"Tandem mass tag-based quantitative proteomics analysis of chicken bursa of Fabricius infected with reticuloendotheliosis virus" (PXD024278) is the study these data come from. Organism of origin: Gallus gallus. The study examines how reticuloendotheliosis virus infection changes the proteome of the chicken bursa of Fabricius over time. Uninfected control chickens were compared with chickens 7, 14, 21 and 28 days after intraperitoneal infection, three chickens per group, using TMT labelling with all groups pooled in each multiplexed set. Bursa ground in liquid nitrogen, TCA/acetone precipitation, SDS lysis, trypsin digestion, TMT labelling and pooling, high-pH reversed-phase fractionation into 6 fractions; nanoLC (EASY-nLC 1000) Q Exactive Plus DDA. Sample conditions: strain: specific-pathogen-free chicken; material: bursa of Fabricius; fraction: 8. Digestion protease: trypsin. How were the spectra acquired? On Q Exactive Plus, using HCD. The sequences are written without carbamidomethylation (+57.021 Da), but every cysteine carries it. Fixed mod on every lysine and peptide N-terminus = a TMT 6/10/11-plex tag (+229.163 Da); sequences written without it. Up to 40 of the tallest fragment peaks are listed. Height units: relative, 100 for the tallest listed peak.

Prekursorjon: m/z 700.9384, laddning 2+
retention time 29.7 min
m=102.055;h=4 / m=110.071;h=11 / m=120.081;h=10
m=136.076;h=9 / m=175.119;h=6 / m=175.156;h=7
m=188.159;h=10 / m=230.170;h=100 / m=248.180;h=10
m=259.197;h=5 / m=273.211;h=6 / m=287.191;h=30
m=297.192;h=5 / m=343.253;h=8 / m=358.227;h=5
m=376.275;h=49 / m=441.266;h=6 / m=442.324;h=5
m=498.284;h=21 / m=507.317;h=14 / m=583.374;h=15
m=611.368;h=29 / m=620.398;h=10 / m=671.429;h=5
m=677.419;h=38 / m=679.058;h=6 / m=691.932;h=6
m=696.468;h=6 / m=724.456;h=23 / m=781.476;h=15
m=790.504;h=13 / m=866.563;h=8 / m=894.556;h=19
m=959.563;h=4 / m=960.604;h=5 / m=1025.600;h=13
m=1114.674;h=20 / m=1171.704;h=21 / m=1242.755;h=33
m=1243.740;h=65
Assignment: GPGGLIGLMK, firm
Formula: C58[13C]8H115N13[15N]2O15S | Protein: E3 ubiquitin-protein ligase CBL (CBL, A0A8V0ZY53) | Protein positions: 8-17 | Organism: Gallus gallus | Neutral mass: 1399.862 Da | Order not fixed by the main ion series: P2-G3
Interpreted peaks: tag ion = 230.170 | a1 = 259.197 | b1 = 287.191 | y1 = 376.275 | b3 = 441.266 | b4 = 498.284 | y2 = 507.317 | a5 = 583.374 | b5 = 611.368 | y3 = 620.398 | y4 = 677.419 | prec-H2O(2+) = 691.932 | b6 = 724.456 | b7 = 781.476 | y5 = 790.504 | a8 = 866.563 | b8 = 894.556 | y7 = 960.604 | b9 = 1025.600 | y9 = 1114.674